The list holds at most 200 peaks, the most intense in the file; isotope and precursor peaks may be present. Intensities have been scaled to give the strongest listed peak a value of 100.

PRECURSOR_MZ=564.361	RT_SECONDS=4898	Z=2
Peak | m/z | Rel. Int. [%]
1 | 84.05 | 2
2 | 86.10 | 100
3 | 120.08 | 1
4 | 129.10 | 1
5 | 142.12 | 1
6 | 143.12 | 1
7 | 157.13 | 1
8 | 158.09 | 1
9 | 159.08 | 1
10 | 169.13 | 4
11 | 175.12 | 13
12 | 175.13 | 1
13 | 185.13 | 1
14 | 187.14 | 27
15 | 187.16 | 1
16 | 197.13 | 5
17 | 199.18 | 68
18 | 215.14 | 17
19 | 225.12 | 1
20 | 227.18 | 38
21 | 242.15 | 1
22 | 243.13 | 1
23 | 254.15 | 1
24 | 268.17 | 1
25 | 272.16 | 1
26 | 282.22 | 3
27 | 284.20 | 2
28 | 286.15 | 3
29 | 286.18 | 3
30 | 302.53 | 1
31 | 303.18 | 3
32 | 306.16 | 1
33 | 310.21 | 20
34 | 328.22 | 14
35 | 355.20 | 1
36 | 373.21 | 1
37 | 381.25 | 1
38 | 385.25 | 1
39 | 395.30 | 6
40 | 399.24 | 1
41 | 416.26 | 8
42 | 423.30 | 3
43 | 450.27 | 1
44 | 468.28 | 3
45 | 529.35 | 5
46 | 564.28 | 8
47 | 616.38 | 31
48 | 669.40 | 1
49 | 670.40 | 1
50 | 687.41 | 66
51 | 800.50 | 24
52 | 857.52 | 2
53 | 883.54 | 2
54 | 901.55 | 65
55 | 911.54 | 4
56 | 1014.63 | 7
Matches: {"ILTIASIIQR": "99%"}
Modifications: none
Elemental formula: C51H94N14O14
Theoretical neutral mass: 1126.7074 Da
Cleavages seen: 9 of 9
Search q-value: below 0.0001
Source protein: Endolytic transglycosylase MltG (mltG, A0ACD4BB61)
Residues: 368-377
Precursor neutral mass: 1126.707 Da
Order not fixed by the main ion series: none
Fragment annotation: 175.12: y1, 303.18: y2, 416.26: y3, 529.35: y4, 616.38: y5, 687.41: y6, 800.50: y7, 901.55: y8, 1014.63: y9, 227.18: b2, 328.22: b3, 158.09: y1-NH3, 286.15: y2-NH3, 669.40: y6-H2O, 883.54: y8-H2O, 310.21: b3-H2O, 423.30: b4-H2O, 199.18: a2, 157.13: internal-IA-CO, 159.08: internal-AS, 185.13: internal-IA, 187.14: internal-LT-CO, 197.13: internal-LT-H2O, 215.14: internal-LT, 242.15: internal-IQ, 254.15: internal-IAS-H2O, 268.17: internal-TIA-H2O, 272.16: internal-IAS, 286.18: internal-TIA, 373.21: internal-TIAS, 84.05: imm(Q-NH3), 86.10: imm(L/I)

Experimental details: Organism(s): Microbacterium sp. Sample details: strain: HG3. Proteolysis was carried out with trypsin. Data acquired on Q Exactive HF.